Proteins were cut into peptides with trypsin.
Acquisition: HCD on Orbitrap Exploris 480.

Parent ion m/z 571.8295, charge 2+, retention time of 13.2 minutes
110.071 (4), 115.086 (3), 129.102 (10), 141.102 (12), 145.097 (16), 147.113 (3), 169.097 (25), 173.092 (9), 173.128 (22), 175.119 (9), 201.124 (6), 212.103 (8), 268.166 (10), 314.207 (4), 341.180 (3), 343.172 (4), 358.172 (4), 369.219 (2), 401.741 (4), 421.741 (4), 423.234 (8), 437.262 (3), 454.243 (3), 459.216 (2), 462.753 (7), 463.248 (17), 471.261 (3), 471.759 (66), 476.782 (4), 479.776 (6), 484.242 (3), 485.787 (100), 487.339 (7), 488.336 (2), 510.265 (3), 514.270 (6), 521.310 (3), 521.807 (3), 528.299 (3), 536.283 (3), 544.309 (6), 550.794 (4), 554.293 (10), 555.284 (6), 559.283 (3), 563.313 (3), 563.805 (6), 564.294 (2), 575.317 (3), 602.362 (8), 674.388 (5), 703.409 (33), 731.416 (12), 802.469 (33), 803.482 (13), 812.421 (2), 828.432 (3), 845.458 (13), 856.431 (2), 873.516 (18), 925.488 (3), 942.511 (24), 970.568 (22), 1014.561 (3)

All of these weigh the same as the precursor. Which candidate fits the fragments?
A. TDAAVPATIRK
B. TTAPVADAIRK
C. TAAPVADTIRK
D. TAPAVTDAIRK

D - TAPAVTDAIRK. Matched b and y ions stand at 3 for A, 4 for B, 9 for C and 13 for D.

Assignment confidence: near certain
Labelled peaks: {"129.102": "y1-H2O", "141.102": "internal AP-CO", "145.097": "a2", "147.113": "y1", "169.097": "internal AP", "173.092": "b2", "173.128": "internal VT-CO", "201.124": "internal VT", "268.166": "internal PAV", "341.180": "b4", "401.741": "y7^2+", "437.262": "y8^2+", "476.782": "y9-H2O^2+", "484.242": "internal PAVTD", "485.787": "y9^2+", "487.339": "y4", "521.310": "y10^2+", "563.313": "prec-NH3^2+", "602.362": "y5", "703.409": "y6", "802.469": "y7", "873.516": "y8", "970.568": "y9"}